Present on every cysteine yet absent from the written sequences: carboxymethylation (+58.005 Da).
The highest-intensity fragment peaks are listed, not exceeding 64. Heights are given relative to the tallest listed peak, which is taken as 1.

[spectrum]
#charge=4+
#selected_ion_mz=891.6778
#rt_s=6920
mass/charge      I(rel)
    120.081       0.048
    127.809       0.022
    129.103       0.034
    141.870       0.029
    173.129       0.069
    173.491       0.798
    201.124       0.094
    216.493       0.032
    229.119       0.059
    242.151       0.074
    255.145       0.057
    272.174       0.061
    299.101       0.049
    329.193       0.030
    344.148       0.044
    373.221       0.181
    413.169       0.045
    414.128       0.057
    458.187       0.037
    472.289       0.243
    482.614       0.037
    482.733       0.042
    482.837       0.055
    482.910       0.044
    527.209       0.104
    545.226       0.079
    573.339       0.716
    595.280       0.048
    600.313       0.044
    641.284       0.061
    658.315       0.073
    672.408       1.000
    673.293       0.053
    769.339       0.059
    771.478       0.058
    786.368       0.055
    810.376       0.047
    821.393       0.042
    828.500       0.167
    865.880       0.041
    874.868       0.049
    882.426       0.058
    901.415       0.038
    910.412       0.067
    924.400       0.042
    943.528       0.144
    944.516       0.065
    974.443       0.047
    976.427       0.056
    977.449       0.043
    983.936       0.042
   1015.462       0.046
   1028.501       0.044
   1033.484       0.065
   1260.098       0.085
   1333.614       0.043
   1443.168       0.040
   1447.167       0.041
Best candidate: LDDNSIQLFGPGIQPHHCDLTNM[Oxidation]DGVVTVTPR
ID confidence: good
Mods: oxidation on M23; Intensity explained: 60%; Bonds covered: 15 of 31; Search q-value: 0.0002; Source protein: Afadin (AFDN, P55196); Residues: 433-464; Protein's organism: Homo sapiens
Peak labels: 120.081 is immonium F; 201.124 is a2; 229.119 is b2; 242.151 is internal-IQ; 255.145 is y2-NH3; 272.174 is y2; 344.148 is b3; 373.221 is y3; 458.187 is b4; 472.289 is y4; 527.209 is b5-H2O; 545.226 is b5; 573.339 is y5; 641.284 is b6-NH3; 658.315 is b6; 672.408 is y6; 769.339 is b7-NH3; 771.478 is y7; 786.368 is b7; 828.500 is y8; 882.426 is b8-NH3; 943.528 is y9; 1033.484 is y18++

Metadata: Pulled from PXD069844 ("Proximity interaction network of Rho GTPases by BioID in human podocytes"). Organism: Homo sapiens. Sample conditions: material: immortalized podocytes, streptavidin pulldown; treatment: BioID bait Rac1; genotype: nucleotide-free mutant. Digestion of the proteins employed trypsin. Mass spectrometer used: Orbitrap Fusion.